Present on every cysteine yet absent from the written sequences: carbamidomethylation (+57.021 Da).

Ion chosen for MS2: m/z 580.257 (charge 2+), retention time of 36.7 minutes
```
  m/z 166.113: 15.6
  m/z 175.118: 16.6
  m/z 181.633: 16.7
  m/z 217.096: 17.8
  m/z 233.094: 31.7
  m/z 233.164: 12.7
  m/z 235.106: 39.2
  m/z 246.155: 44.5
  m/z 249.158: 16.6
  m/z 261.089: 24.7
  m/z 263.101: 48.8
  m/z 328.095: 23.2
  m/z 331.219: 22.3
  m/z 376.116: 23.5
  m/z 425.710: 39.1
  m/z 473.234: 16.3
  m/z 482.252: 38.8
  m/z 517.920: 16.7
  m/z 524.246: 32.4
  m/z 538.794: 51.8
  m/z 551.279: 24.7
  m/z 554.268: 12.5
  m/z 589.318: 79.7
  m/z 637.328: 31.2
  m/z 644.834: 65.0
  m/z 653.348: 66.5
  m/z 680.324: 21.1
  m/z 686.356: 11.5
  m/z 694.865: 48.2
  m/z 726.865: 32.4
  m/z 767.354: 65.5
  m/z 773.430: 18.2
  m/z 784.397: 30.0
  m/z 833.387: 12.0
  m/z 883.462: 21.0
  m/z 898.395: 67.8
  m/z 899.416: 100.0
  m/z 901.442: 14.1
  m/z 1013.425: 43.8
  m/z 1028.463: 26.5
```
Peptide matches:
#1 MEDFIYDAR, probability 0.99
Modifications: none | Molecular formula: C51H74N12O17S | Explained intensity: 27% | Bonds covered: 7 of 8 | Protein: Histone acetyltransferase GCN5 (GCN5, Q03330) | Species: Saccharomyces cerevisiae | Precursor neutral mass: 1158.499 Da | Order not fixed by the main ion series: Y6-D7
Fragment matches: {"175.12": "y_1", "246.16": "y_2", "524.25": "y_4", "637.33": "y_5", "784.40": "y_6", "899.42": "y_7", "1028.46": "y_8", "261.09": "b_2", "376.12": "b_3", "233.09": "a_2"}

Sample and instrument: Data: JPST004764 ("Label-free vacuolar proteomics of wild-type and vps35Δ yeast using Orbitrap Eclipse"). Sample source (organism): Saccharomyces cerevisiae. Conditions of this sample: strain: BY4741; material: isolated vacuoles; genotype: vps35 deletion; time: stationary phase. The digest was prepared with trypsin. The measurements used Orbitrap Eclipse as the mass spectrometer and HCD for fragmentation.